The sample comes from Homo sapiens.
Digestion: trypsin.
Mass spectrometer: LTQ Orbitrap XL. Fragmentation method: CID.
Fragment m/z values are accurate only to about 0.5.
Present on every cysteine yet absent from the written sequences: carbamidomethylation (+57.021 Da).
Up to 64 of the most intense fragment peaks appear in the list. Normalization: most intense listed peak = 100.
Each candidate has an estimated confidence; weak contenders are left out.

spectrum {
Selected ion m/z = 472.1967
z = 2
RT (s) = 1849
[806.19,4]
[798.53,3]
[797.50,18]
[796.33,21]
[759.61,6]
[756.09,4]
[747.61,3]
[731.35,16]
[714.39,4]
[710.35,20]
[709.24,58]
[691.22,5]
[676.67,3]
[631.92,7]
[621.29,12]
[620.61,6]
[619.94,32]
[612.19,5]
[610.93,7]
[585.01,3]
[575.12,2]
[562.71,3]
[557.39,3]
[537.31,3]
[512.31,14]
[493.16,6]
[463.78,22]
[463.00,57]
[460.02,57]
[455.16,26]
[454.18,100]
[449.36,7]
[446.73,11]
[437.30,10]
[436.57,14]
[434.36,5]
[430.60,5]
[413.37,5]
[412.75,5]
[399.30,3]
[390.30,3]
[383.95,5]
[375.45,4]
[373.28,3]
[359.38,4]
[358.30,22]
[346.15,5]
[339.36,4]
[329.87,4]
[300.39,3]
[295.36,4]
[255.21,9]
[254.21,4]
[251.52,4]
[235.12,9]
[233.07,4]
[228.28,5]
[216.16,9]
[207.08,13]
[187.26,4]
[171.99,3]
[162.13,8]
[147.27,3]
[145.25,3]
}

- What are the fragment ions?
  * 147.27 = y1 +K
* 709.24 = y6
* 796.33 = y7 +S
* 235.12 = b2 +M(ox)S
* 216.16 = y2-H2O
* 691.22 = y6-H2O
* 207.08 = a2

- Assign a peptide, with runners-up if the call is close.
  M(ox)SDICSSK - fairly confident

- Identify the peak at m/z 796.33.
  m/z 796.33 is labelled y7, which refers to the last 7 residues (SDICSSK), charge 1+.

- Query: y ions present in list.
  y1, y6 and y7.